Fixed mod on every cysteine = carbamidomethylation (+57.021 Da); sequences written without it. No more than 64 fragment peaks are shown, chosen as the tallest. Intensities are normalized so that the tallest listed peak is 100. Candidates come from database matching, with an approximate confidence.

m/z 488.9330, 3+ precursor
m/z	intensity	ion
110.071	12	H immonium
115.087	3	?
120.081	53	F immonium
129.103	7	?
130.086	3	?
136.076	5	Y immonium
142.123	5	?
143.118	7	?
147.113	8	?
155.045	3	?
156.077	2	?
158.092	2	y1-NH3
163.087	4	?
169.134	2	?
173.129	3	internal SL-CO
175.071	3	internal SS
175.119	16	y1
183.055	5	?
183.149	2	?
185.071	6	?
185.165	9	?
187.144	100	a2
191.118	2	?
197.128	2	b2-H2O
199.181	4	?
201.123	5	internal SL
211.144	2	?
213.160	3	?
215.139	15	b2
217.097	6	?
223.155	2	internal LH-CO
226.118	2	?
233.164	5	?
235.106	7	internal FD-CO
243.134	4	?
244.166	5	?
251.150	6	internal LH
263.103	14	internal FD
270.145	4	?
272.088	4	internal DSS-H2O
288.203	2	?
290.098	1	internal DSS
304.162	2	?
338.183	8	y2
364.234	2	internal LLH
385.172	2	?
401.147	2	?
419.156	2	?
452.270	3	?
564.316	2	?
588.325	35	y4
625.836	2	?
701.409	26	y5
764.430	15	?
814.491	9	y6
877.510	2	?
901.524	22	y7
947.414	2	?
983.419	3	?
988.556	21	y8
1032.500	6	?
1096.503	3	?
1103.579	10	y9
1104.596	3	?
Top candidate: TLFDSSLLHLYR
Est. probability: 99%
PTMs: none; Elemental formula: C68H105N17O19; Monoisotopic mass: 1463.7773 Da; Precursor error: -0.1 ppm; Bond coverage: 9 of 11; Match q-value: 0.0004

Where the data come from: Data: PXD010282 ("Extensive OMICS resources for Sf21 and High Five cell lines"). Species listed for the study: Spodoptera frugiperda and Trichoplusia ni. Proteogenomic resource study building genome assemblies and gene predictions for the insect cell lines Sf21 (Spodoptera frugiperda) and High Five (Trichoplusia ni). Deep proteomes of each cell line were acquired to validate predicted genes; there is no experimental treatment. The sample: strain: Sf21; material: cells; extract: tryptic peptides, high pH reversed-phase prefractionated; method: MaxQuant Andromeda peak list, HCD FTMS. Protease for the digest: trypsin. The peak lists were processed by MaxQuant, which moves fragments of known charge to their 1+ m/z.